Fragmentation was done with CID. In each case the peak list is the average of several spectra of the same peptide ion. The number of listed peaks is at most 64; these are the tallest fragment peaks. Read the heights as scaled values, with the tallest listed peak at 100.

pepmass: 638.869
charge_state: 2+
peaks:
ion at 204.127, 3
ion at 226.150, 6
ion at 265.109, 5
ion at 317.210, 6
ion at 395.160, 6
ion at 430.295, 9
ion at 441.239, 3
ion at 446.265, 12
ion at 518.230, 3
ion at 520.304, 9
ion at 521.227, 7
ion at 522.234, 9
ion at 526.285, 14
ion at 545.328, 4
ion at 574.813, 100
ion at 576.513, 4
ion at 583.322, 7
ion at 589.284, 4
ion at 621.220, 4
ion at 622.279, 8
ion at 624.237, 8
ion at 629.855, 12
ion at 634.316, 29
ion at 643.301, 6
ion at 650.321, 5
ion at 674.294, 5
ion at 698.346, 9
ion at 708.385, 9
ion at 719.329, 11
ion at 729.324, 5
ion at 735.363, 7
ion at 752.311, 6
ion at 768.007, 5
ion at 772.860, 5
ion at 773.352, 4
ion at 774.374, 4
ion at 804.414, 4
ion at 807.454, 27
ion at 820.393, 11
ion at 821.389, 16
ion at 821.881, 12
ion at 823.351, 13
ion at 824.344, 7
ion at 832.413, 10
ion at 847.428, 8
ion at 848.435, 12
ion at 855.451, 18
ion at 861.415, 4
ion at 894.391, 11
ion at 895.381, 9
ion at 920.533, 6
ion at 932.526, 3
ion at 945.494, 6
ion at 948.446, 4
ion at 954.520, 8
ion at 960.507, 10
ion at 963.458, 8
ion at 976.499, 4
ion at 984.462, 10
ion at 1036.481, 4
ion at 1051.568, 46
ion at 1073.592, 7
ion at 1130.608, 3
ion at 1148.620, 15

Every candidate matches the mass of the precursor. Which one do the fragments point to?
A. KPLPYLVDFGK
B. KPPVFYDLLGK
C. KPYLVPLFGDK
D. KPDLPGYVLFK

B, namely KPPVFYDLLGK.

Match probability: 99%
Ion assignments: 204.127 = y2 | 317.210 = y3 | 430.295 = y4 | 545.328 = y5 | 708.385 = y6 | 855.451 = y7 | 954.520 = y8 | 1051.568 = y9 | 526.285 = y9^2 | 1148.620 = y10 | 574.813 = y10^2 | 226.150 = b2 | 847.428 = b7 | 960.507 = b8 | 1073.592 = b9 | 1130.608 = b10 | 629.855 = precursor-H2O^2 | 441.239 = internal PPVF | 622.279 = internal PVFYD | 719.329 = internal PPVFYD | 735.363 = internal PVFYDL